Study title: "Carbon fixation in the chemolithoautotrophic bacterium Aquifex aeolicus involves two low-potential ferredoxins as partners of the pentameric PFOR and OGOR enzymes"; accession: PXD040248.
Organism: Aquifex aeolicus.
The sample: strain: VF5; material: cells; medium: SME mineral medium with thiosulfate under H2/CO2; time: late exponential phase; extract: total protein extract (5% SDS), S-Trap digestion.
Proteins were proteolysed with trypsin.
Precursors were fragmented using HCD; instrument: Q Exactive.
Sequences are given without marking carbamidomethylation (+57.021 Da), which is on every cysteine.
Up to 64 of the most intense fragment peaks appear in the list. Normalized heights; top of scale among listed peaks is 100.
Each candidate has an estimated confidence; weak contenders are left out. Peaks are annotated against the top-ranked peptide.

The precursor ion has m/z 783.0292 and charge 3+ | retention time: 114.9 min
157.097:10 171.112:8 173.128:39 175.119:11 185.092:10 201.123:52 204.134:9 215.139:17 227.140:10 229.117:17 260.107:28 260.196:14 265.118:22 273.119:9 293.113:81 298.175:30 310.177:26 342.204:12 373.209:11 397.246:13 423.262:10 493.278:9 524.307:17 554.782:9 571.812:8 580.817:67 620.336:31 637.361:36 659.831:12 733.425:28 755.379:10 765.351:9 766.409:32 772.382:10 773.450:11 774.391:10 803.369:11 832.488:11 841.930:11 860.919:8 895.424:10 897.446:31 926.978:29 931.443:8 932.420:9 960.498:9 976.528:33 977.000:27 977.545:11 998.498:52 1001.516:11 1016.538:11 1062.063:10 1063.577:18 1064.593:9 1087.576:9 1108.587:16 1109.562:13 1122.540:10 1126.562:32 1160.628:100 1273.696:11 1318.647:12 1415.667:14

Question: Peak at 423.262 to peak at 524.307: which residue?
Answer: The gap equals 101.045 and corresponds to threonine (T), which has a residue mass of 101.048.

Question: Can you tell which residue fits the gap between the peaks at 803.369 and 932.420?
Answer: Gap of 129.051 observed, consistent with residue mass 129.043 for glutamate (E).

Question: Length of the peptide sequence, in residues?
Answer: Length: 21 residues.

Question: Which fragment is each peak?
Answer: 998.498: y8 | 201.123: b2 | 173.128: a2 | 766.409: y6 | 1126.562: y9 | 897.446: y7 | 310.177: y2 | 524.307: y4 | 1415.667: y12 | 803.369: b8 | 423.262: y3 | 554.782: y9-H2O++ | 273.119: internal-QSG | 932.420: b9

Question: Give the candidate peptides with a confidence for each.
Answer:
* SLMQSGQAETGMQTMNQTLYK	0.99

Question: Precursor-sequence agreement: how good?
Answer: The m/z should be 783.0291 in theory, so the error is +0.2 ppm.

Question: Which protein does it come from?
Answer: Twitching motility protein PilT (pilT, O66950), residues 316 to 336.